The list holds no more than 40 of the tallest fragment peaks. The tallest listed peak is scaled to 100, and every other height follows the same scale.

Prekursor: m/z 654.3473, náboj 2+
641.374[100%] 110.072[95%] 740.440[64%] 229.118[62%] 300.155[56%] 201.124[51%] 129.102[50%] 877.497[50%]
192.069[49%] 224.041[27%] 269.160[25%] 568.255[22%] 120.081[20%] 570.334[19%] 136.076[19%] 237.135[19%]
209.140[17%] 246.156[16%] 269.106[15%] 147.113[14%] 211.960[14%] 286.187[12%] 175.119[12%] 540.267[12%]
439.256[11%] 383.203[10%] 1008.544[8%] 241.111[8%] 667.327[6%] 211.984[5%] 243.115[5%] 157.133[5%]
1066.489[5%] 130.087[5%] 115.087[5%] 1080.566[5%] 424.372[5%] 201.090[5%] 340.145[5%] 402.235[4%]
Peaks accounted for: 286.187 -> y2; 570.334 -> y5; 641.374 -> y6; 740.440 -> y7; 877.497 -> y8; 439.256 -> y8(2+); 1008.544 -> y9; 229.118 -> b2; 300.155 -> b3; 568.255 -> b5; 667.327 -> b6; 269.160 -> y2-NH3; 383.203 -> y3-NH3; 201.124 -> a2; 209.140 -> int. HV-CO; 237.135 -> int. HV; 241.111 -> int. MH-CO; 269.106 -> int. MH; 340.145 -> int. AMH; 110.072 -> imm. H
Potential peptides: {"DIAMHVAAVNPR[Methyl]": 0.60}

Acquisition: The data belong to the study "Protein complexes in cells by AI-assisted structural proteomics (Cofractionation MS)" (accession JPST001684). Sample origin: Bacillus subtilis subsp. subtilis str. 168. Experimental condition: strain: 168. Proteins were proteolysed with trypsin. Measured on Q Exactive.